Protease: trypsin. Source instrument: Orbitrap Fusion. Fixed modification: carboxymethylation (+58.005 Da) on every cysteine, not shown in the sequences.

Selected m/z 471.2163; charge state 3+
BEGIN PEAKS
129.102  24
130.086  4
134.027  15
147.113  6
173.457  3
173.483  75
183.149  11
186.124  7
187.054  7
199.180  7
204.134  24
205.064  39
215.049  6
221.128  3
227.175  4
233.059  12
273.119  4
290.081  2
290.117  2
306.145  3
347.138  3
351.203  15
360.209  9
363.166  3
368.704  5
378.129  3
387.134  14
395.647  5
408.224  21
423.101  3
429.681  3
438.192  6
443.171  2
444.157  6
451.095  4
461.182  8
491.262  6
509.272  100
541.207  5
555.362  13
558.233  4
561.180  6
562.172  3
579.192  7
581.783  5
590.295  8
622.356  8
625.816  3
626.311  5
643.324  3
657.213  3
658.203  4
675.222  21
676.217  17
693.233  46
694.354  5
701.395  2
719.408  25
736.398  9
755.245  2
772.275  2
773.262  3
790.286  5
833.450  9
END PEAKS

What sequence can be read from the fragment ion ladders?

The neutral mass of the precursor (m/z 471.2163, 3+) is 1410.627 Da.

y ions in order from the C-terminus, measured from water plus a proton (19.018):
y1 147.113: +128.095 = K
y2 204.134: +57.021 = G
y3 351.203: +147.069 = F
y4 408.224: +57.021 = G
y5 509.272: +101.048 = T
y6 622.356: +113.084 = L/I
y7 719.408: +97.052 = P
y8 833.450: +114.042 = N
From the last y ion to the intact peptide (MH+): 578.18 = a gap that this step does not resolve

We read the b series from the N-terminus, starting from a proton (1.007):
b2 233.059: +232.052 = possibly A + C(+58.01)
b3 290.081: +57.022 = G
b4 451.095: +161.014 = C(+58.01)
b5 579.192: +128.097 = K
b6 693.233: +114.041 = N
b7 790.286: +97.053 = P

Putting the steps together: <gap 232.052>GCKNPLTGFGK. This is not a full sequence. Any L could be I.

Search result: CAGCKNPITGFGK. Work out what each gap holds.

232.052: C(cm)A, 232.052 by calculation
The peptide's calculated mass is 1410.627 Da.

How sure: 99%
Fragment ions: 129.102 y1-H2O, 130.086 y1-NH3, 134.027 a1, 147.113 y1, 186.124 y2-H2O, 204.134 y2, 205.064 a2, 215.049 b2-H2O, 233.059 b2, 290.081 b3, 290.117 int. CK, 306.145 int. TGF, 347.138 int. GCK, 351.203 y3, 360.209 y7++, 363.166 int. TGFG, 387.134 b7-NH3++, 395.647 b7++, 408.224 y4, 423.101 a4, 451.095 b4, 461.182 int. GCKN, 491.262 y5-H2O, 509.272 y5, 561.180 b5-H2O, 579.192 b5, 581.783 y11-NH3++, 590.295 y11++, 622.356 y6, 625.816 y12++, 675.222 b6-H2O, 693.233 b6, 701.395 y7-H2O, 719.408 y7, 772.275 b7-H2O, 773.262 b7-NH3, 790.286 b7, 833.450 y8